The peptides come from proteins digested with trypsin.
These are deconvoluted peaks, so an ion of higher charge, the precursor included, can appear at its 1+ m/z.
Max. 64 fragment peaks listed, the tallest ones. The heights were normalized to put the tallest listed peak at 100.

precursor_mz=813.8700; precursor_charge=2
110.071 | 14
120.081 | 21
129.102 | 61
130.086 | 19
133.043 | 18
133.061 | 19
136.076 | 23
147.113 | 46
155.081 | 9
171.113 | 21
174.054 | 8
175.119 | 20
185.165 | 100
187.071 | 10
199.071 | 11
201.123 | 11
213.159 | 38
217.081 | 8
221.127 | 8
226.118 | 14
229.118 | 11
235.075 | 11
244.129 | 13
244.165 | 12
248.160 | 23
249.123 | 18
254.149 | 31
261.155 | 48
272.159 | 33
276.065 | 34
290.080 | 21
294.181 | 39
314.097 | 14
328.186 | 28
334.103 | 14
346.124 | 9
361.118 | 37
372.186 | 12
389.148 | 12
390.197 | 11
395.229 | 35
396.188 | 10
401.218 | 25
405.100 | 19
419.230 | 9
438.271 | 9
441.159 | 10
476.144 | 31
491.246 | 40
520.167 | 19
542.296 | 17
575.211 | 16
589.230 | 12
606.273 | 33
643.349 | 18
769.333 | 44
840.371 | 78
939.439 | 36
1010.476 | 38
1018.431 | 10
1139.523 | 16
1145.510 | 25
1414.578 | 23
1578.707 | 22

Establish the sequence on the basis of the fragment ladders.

The precursor at m/z 813.8700 with charge 2+ has a neutral mass of 1625.725 Da.

y fragments, read from the C-terminus, starting with one water and one proton (19.018):
y1 147.113: +128.095 = K
y2 261.155: +114.042 = N
y3 390.197: +129.042 = E
y4 491.246: +101.049 = T
y5 606.273: +115.027 = D
y6 769.333: +163.060 = Y
y7 840.371: +71.038 = A
y8 939.439: +99.068 = V
y9 1010.476: +71.037 = A
y10 1139.523: +129.047 = E
y12 1414.578: +275.055 = tentatively C(+57.02) + D, order unknown
Step from the final y ion to the whole peptide (MH+): 212.15 = tentatively L/I + V, order unknown

b series | from N-terminus | start H+ (1.007):
b2 213.159: +212.152 = tentatively L/I + V, order unknown
b3 328.186: +115.027 = D

The complement of y 1139.523 lies 160.03 from b 328.186: C(+57.02)

The steps fix <gap 212.152>DC[Carbamidomethyl]EAVAYDTENK, where a mass stands for residues that they leave open.

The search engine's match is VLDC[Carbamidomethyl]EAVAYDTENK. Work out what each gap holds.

VL accounts for the 212.152 gap (calc. 212.152).
The peptide's calculated mass is 1625.724 Da.

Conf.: 99%
Annotation: 129.102 is y1-H2O; 130.086 is y1-NH3; 133.043 is Imm-C(cam); 136.076 is Imm-Y; 147.113 is y1; 171.113 is int. AV; 185.165 is a2; 199.071 is int. DT-H2O; 201.123 is int. LD-CO; 213.159 is b2; 217.081 is int. DT; 229.118 is int. LD; 244.129 is y2-NH3; 261.155 is y2; 276.065 is int. DC[Carbamidomethyl]; 290.080 is int. C[Carbamidomethyl]E; 328.186 is b3; 346.124 is int. DTE; 361.118 is int. C[Carbamidomethyl]EA; 372.186 is y3-H2O; 389.148 is int. LDC[Carbamidomethyl]; 390.197 is y3; 476.144 is int. DC[Carbamidomethyl]EA; 491.246 is y4; 606.273 is y5; 769.333 is y6; 840.371 is y7; 939.439 is y8; 1010.476 is y9; 1139.523 is y10; 1414.578 is y12